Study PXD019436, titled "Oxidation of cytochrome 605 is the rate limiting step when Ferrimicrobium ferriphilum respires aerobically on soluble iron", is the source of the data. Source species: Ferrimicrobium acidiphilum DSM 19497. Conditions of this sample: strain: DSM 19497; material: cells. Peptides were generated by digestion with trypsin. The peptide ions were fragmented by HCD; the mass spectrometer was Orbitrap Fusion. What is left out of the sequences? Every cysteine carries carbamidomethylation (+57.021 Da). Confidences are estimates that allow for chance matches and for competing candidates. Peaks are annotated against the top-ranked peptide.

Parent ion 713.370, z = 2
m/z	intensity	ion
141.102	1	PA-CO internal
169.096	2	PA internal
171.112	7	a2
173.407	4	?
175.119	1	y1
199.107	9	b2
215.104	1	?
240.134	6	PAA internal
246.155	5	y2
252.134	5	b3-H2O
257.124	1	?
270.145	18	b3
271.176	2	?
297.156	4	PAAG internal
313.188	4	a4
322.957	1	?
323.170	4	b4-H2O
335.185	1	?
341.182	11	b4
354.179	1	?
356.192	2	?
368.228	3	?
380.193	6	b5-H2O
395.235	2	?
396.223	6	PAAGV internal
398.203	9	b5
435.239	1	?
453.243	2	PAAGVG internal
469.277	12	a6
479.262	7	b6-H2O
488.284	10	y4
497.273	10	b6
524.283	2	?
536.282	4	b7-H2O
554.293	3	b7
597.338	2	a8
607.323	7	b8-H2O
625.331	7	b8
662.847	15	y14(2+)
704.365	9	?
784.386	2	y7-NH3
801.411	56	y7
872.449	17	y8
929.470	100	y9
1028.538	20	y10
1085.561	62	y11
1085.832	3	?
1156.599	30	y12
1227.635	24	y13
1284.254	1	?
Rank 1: TPAAGVGAPTDLEAR
Match probability: 0.99
Elemental formula: C60H100N18O22 | Monoisotopic mass: 1424.7260 Da | Share of listed intensity explained: 94% | Bond coverage: 11 of 14 | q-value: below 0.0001 | Peptide ends: one end was not made by the enzyme